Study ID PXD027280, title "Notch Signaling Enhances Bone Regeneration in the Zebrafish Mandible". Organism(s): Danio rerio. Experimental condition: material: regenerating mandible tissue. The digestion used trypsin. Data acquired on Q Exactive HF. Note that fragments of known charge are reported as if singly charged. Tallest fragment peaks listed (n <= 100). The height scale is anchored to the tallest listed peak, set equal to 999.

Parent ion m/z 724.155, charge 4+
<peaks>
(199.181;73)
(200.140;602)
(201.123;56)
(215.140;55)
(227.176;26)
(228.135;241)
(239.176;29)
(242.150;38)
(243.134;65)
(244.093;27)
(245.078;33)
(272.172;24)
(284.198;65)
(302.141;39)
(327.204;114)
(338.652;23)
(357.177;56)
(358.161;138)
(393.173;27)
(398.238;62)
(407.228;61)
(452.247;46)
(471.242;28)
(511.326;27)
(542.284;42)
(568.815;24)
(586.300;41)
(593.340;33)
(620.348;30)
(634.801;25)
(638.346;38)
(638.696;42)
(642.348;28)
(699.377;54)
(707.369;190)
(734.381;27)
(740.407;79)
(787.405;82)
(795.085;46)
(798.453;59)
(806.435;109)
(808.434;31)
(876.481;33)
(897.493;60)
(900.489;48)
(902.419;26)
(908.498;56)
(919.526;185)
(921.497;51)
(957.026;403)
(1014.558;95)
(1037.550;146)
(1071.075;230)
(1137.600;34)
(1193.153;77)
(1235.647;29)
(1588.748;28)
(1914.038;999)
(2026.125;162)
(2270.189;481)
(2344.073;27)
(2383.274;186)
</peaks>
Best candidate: NIVAILEDLPSLRPPIDHLC(cam)ELLPR (99%)
Modified residues: carbamidomethylation on C20 | Formula: C130H217N35O37S | Matched intensity: 56% | Bond coverage: 14 of 24 | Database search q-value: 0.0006 | Protein match: P450 (Cytochrome) oxidoreductase b isoform X1 (porb, A0AC58HA80) | Residues: 420-444 | Neutral mass: 2892.591 Da
Fragment assignments: a2 200.140, y19 2270.189, y16²⁺ 957.026, b2 228.135, y18²⁺ 1071.075, y20 2383.274, y17 2026.125, y8 1037.550, LED internal 358.161, b3 327.204, y6 787.405, IL-CO internal 199.181, IVA internal 284.198, LE internal 243.134, b4 398.238, y15²⁺ 908.498, SL internal 201.123, LE-CO internal 215.140, y7 900.489, y20³⁺ 795.085, y16³⁺ 638.346, ED internal 245.078, y13²⁺ 808.434, ILED internal 471.242, b5 511.326, IL internal 227.176, y2 272.172